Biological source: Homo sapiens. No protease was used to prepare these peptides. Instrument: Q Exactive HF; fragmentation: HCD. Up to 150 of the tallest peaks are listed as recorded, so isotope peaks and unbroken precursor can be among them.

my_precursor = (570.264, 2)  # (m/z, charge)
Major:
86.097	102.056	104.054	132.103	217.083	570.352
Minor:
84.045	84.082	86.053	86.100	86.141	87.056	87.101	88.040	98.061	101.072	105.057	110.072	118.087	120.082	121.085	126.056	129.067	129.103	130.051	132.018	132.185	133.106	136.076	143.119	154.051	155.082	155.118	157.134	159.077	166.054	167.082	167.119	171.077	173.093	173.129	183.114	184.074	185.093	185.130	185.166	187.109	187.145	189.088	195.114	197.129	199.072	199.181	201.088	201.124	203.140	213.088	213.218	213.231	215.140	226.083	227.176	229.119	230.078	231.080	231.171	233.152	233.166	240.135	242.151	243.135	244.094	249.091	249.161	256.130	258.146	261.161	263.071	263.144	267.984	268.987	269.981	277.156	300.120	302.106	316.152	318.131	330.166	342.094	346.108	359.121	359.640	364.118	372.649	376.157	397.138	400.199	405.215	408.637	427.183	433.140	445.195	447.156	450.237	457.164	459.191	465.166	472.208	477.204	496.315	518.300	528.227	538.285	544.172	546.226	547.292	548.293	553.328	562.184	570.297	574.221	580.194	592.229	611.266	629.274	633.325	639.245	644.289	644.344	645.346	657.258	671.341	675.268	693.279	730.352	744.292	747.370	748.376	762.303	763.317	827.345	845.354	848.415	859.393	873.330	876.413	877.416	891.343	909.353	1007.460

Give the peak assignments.
84.045 imm E-H2O, 86.097 imm L/I, 88.040 imm D, 102.056 imm E, 104.054 imm M, 105.057 imm M 13C, 132.103 y_1, 133.106 y_1 13C, 189.088 a_2, 199.072 b_2-H2O, 201.124 int LD-CO, 215.140 int EL-CO, 217.083 b_2, 229.119 int LD, 231.080 int M(ox)T-H2O, 231.171 y_2, 243.135 int EL, 249.091 int M(ox)T, 263.071 int DM(ox), 300.120 int TSE-H2O, 316.152 int SEV, 318.131 int TSE, 330.166 b_3, 346.108 int DM(ox)T-H2O, 364.118 int DM(ox)T, 376.157 int LDM(ox), 427.183 b_4-H2O, 445.195 b_4, 465.166 int M(ox)TSE, 477.204 int LDM(ox)T, 574.221 b_5-H2O, 592.229 b_5, 675.268 b_6-H2O, 693.279 b_6, 762.303 b_7-H2O, 845.354 b_8-CH4SO, 891.343 b_8-H2O, 909.353 b_8

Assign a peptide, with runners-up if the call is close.
1) SELDM(ox)TSEVL (99%)

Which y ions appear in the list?
y1 and y2.

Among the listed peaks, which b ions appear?
b2, b3, b4, b5, b6 and b8.